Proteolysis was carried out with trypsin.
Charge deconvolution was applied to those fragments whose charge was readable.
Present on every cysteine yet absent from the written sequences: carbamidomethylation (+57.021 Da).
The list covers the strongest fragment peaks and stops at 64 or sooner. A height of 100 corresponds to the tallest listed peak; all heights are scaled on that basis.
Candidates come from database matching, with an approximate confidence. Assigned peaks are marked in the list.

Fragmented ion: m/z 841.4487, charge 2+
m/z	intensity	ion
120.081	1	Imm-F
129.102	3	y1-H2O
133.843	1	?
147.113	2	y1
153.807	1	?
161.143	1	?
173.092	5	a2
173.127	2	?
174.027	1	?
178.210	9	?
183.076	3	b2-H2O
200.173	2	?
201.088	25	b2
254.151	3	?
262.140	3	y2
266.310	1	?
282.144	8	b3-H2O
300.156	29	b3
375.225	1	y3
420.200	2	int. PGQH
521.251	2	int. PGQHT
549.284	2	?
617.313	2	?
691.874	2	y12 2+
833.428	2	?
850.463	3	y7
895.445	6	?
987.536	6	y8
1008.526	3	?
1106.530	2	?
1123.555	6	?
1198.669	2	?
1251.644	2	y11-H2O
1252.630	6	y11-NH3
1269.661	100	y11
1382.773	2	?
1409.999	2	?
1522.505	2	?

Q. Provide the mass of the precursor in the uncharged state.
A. Using (m/z − 1.00728) × 2, the mass is 1680.883 Da.

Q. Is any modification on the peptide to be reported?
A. None to report.

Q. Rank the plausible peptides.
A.
1. EAVLPGQHTIFNLDK (prob. 0.99)

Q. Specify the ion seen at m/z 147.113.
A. It is y1 at m/z 147.113: the last residue (K), charge 1+.

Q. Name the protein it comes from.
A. LOW QUALITY PROTEIN: laminin subunit alpha (LOC113499980, A0A7E5W722, Trichoplusia ni), residues 2693 to 2707.